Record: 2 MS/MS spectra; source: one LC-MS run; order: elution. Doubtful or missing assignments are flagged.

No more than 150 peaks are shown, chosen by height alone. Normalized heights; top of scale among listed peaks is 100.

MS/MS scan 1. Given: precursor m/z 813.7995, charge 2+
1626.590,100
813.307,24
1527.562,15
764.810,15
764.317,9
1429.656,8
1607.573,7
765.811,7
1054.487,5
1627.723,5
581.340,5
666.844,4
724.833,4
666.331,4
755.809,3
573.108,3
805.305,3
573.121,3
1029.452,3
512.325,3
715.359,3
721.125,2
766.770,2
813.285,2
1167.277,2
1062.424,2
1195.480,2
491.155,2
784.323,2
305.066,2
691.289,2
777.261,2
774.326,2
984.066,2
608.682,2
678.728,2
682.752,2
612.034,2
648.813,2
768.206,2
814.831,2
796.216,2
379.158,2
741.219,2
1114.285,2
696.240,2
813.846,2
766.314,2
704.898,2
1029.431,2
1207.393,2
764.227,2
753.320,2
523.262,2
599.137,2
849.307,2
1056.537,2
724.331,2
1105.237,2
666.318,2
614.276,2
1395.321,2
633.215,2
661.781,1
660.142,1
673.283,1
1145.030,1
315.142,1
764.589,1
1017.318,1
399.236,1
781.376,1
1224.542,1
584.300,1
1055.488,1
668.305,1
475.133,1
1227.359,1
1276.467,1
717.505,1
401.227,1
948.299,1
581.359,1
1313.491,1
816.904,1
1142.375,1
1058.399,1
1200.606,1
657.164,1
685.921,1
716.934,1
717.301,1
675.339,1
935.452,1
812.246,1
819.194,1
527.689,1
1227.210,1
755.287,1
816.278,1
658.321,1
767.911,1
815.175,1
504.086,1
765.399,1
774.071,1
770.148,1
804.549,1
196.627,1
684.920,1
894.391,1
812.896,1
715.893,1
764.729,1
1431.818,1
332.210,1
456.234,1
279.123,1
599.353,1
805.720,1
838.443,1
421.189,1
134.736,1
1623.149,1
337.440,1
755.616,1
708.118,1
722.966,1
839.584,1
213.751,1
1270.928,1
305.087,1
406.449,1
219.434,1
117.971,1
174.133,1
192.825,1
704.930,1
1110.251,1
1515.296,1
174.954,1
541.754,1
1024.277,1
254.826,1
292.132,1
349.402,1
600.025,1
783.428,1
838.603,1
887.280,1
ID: HS(+79.97)TS(+79.97)PASSEYSWK (confidence 0.75); or HS(+79.97)T(+79.97)SPASSEYSWK (confidence 0.10)
The site of the modification is ambiguous.
From protein: Tetratricopeptide repeat protein 14 (TTC14, Q96N46); Position in protein: 668-680; Neutral mass: 1625.584 Da
Assigned peaks (first sequence):
y9	1054.487
y11++	661.781
b2	305.066
b4	573.108
b6	741.219
b10	1207.393
y11-H3PO4	1224.542
b4-H3PO4	475.133
parent-H3PO4++	764.810
parent-NH3++	805.305
parent	1626.590
y9 iso1	1055.488

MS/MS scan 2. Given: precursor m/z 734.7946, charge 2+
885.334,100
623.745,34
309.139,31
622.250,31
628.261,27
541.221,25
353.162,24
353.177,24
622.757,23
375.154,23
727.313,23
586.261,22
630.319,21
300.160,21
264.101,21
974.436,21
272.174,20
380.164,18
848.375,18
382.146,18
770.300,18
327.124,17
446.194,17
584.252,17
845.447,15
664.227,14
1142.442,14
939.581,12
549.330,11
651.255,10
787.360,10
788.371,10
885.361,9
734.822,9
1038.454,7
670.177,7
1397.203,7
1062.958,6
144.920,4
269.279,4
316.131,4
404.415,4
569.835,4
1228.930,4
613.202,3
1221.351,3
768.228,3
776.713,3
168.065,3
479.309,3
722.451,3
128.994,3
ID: (-17.03)-QNTAWDTETS(+79.97)PR (confidence 0.80); or (-17.03)-QNTAWDTET(+79.97)SPR (confidence 0.05)
The site of the modification is ambiguous.
From protein: Trinucleotide repeat-containing gene 6A protein (TNRC6A, Q8NDV7); Position in protein: 730-741; Neutral mass: 1467.575 Da
Assigned peaks (first sequence):
y2	272.174
y6	770.300
y7	885.334
y9	1142.442
y10++	622.250
b3	327.124
b5	584.252
y5-H2O	651.255
y7-H3PO4	787.360
y10++ iso1	622.757

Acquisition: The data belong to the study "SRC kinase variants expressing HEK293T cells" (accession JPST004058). Sample: Homo sapiens. Sample conditions: strain: HEK293T; material: cell lysate; extract: TiO2 phosphopeptide enrichment. Protease for the digest: trypsin.